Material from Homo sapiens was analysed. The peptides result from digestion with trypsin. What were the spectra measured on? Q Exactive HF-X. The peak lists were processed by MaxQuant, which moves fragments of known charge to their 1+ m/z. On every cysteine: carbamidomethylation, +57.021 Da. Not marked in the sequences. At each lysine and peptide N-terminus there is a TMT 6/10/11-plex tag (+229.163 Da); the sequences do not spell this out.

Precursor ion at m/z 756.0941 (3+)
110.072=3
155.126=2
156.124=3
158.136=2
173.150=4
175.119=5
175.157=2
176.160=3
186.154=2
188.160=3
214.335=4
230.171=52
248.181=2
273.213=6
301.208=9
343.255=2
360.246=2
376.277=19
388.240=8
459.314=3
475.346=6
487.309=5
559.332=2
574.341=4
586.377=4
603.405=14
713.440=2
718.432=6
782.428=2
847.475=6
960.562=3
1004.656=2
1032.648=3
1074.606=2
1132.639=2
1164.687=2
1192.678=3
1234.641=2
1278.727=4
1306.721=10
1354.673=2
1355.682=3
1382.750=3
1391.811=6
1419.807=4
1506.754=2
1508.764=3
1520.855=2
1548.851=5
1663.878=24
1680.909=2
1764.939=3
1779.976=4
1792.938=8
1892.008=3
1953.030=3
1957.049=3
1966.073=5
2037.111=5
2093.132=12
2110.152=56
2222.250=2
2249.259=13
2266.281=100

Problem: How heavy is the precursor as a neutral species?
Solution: The calculation (m/z − 1.00728) × 3 returns 2265.260 Da.

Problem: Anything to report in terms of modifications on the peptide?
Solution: No modifications to list.

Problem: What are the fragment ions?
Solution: {"376.277": "y1", "475.346": "y2", "603.405": "y3", "718.432": "y4", "847.475": "y5", "960.562": "y6", "1074.606": "y7", "1234.641": "y8", "1779.976": "y11", "1966.073": "y13", "301.208": "b1", "388.240": "b2", "487.309": "b3", "574.341": "b4", "1032.648": "b6", "1192.678": "b7", "1306.721": "b8", "1419.807": "b9", "1548.851": "b10", "1663.878": "b11", "586.377": "y3-17", "273.213": "a1", "360.246": "a2", "459.314": "a3", "1004.656": "a6", "1164.687": "a7", "1278.727": "a8", "1391.811": "a9", "1520.855": "a10", "2266.281": "prec", "230.171": "whole tag"}

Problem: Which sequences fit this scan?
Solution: ASVSTKCNLEDQVK
P(correct): 99%